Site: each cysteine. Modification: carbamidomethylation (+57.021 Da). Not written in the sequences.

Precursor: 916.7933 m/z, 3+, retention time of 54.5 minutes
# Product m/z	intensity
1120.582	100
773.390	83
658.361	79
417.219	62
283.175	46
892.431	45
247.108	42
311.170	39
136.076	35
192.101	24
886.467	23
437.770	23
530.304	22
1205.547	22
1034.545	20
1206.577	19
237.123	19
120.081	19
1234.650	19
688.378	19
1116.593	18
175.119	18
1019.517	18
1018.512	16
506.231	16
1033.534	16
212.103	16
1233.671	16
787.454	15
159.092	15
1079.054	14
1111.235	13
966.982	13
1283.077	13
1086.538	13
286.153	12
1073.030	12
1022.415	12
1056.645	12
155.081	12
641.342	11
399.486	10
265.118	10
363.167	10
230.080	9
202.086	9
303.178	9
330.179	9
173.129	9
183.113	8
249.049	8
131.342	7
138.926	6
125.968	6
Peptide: LSWPDHGVPSEPGGVLSFLDQINQR
Confidence in the match: 0.99
PTMs: none; Molecular formula: C123H186N34O38; Explained intensity: 57%; Neutral mass: 2747.358 Da; Residues whose order the peaks leave open: L1-V8, P9-E11, P12-V15
Peaks accounted for:
y1 175.119
y2 303.178
y3 417.219
y4 530.304
y5 658.361
y6 773.390
y7 886.467
y8 1033.534
y9 1120.582
y10 1233.671
b8 892.431
b11 1205.547
y2-NH3 286.153
y5-NH3 641.342
b2-H2O 183.113
a2 173.129
int. PG 155.081
int. PGG 212.103
int. PGGV 311.170
int. PDHGV 506.231
immonium F 120.081
immonium W 159.092
y8 13C 1034.545

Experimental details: The sample is from Homo sapiens. Fragmentation type: HCD.